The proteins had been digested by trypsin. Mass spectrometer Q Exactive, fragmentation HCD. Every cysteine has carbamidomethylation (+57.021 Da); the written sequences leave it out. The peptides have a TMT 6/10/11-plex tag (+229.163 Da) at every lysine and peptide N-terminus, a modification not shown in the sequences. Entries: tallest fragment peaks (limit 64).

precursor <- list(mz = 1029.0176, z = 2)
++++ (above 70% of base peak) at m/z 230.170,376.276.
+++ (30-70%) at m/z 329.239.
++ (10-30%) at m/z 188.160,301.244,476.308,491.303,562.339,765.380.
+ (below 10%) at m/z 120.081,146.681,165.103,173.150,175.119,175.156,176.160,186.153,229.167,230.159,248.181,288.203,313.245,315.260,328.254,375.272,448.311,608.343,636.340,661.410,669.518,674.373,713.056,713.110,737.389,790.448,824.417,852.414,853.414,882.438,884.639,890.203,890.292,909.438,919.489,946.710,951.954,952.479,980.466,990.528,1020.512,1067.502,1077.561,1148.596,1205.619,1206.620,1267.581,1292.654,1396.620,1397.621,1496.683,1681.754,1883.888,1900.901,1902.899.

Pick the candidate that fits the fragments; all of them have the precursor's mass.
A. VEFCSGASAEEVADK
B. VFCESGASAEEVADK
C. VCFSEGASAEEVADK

B.

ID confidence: secure
Ions assigned: 120.081 immonium F, 230.170 whole tag, 301.244 a1, 329.239 b1, 376.276 y1, 448.311 a2, 476.308 b2, 491.303 y2, 562.339 y3, 608.343 a3, 636.340 b3, 661.410 y4, 737.389 a4, 765.380 b4, 790.448 y5, 824.417 a5, 852.414 b5, 853.414 b5 M+1, 909.438 b6, 919.489 y6, 952.479 a7, 980.466 b7, 990.528 y7, 1020.512 p-NH3²⁺, 1067.502 b8, 1077.561 y8, 1148.596 y9, 1205.619 y10, 1206.620 y10 M+1, 1267.581 b10, 1292.654 y11, 1396.620 b11, 1397.621 b11 M+1, 1681.754 b14